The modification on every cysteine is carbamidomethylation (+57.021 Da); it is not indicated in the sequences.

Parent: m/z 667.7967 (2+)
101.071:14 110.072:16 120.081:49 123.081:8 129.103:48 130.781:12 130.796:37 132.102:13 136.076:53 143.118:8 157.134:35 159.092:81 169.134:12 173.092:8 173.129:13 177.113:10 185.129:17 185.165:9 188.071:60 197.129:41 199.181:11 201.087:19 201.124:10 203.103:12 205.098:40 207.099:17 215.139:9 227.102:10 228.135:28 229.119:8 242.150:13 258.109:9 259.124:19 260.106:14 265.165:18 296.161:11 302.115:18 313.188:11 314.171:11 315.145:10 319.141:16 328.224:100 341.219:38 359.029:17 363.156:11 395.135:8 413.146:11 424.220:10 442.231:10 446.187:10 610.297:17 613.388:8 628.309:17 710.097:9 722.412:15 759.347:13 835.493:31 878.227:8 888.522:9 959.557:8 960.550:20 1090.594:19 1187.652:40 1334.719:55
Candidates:
- EAIQWMQENW (99%)
Molecular formula: C60H83N15O18S
Mass error: +2.0 ppm
Backbone bonds with an ion: 7 of 9
Protein match: Very long chain fatty acid elongase 6 (ELOVL6, Q9H5J4)
Protein positions: 21-30
Protein's organism: Homo sapiens
Neutral mass: 1333.579 Da
Order taken from the database: E1-A2, Q7-E8
Fragment matches:
- 205.10: y1
- 319.14: y2
- 201.09: b2
- 314.17: b3
- 442.23: b4
- 628.31: b5
- 759.35: b6
- 302.12: y2-NH3
- 296.16: b3-H2O
- 424.22: b4-H2O
- 610.30: b5-H2O
- 173.09: a2
- 313.19: internal AIQ
- 446.19: internal QWM
- 101.07: immonium Q
- 159.09: immonium W

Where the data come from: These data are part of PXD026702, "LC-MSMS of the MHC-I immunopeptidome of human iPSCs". This one is from Homo sapiens. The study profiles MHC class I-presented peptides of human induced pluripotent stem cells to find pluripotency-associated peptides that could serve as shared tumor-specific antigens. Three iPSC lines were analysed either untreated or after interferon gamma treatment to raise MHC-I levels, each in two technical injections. Sample details: strain: Fibro-iPSC; material: cells; treatment: interferon gamma; dose: 40 ng/mL; time: 72 hours; extract: MHC class I immunoprecipitation (W6/32). Digestion: none; peptides measured without protease treatment. Acquisition was done on Q Exactive HF.